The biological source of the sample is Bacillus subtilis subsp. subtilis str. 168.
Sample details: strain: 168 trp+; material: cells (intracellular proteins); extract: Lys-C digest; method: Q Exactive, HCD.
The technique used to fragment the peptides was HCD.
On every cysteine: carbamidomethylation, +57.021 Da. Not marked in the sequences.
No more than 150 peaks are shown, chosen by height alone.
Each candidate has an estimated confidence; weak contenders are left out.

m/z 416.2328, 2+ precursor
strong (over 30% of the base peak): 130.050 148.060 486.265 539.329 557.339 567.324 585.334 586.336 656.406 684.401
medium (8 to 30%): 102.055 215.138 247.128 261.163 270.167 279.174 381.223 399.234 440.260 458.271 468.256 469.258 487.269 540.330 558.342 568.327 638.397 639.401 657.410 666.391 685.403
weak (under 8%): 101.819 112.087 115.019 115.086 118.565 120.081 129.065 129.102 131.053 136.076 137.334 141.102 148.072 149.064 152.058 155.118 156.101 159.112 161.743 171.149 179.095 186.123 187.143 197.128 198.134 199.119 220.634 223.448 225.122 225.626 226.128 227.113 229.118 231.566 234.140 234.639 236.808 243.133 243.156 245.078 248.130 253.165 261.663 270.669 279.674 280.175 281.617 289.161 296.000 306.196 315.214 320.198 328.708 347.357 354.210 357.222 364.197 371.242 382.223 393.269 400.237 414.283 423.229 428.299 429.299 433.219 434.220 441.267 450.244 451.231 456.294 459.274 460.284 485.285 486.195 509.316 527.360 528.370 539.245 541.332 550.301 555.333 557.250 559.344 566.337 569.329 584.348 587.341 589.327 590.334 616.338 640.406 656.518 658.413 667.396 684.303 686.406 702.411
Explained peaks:
102.06 a1
112.09 imm. R-NH3
130.05 y1-H2O
131.05 y1-H2O isotope
148.06 y1
149.06 y1 isotope
215.14 a2
225.12 b2-H2O
229.12 y2-H2O
243.13 b2
247.13 y2
248.13 y2 isotope
357.22 internal-LRS
371.24 a3
381.22 b3-H2O
382.22 b3-H2O isotope
399.23 b3
400.24 b3 isotope
456.29 internal-LRSV
458.27 a4
459.27 a4 isotope
468.26 b4-H2O
469.26 b4-H2O isotope
486.27 b4
487.27 b4 isotope
557.34 a5
558.34 a5 isotope
559.34 a5 2nd isotope
567.32 b5-H2O
568.33 b5-H2O isotope
569.33 b5-H2O 2nd isotope
585.33 b5
586.34 b5 isotope
587.34 b5 2nd isotope
589.33 y5
590.33 y5 isotope
656.41 a6
657.41 a6 isotope
658.41 a6 2nd isotope
666.39 b6-H2O
667.40 b6-H2O isotope
684.40 b6
685.40 b6 isotope
686.41 b6 2nd isotope
702.41 y6
Peptide candidates:
  ELRSVVE (near certain)
Calculated monoisotopic mass: 830.4498 Da
Share of listed intensity explained: 74%
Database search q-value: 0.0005
From protein: Large ribosomal subunit protein bL17 (rplQ, P20277)
Location: 39-45
Organism: Bacillus subtilis